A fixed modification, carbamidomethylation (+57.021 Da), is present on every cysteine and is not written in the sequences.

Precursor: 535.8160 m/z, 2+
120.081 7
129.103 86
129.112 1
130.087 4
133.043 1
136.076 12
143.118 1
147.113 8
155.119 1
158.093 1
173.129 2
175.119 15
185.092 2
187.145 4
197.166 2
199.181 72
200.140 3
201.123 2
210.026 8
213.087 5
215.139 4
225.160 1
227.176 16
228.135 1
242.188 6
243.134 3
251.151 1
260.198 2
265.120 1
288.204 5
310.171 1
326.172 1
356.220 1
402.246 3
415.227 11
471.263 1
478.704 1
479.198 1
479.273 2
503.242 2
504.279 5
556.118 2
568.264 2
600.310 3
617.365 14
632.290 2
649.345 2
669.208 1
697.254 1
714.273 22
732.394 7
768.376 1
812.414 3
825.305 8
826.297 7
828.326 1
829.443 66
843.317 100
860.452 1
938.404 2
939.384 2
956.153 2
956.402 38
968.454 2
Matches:
  LKPDISLER (98%)
Mods: none | Monoisotopic mass: 1069.6132 Da | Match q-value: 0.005
Fragment matches:
129.112	Imm-R
158.093	y1-NH3
175.119	y1
225.160	b2-NH3
242.188	b2
326.172	int(PDI)
415.227	y7^2+
479.273	y8^2+
504.279	y4
617.365	y5
732.394	y6
812.414	y7-NH3
829.443	y7

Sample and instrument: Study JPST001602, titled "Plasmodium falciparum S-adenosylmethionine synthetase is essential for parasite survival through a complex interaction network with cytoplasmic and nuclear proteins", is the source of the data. Experimental condition: organism: Plasmodium falciparum; strain: NF54; extract: streptavidin pull-down of biotinylated proteins; method: nanoLC-MS/MS Orbitrap Exploris 480 DDA positive mode. Protease for the digest: trypsin. Fragmentation mode: HCD.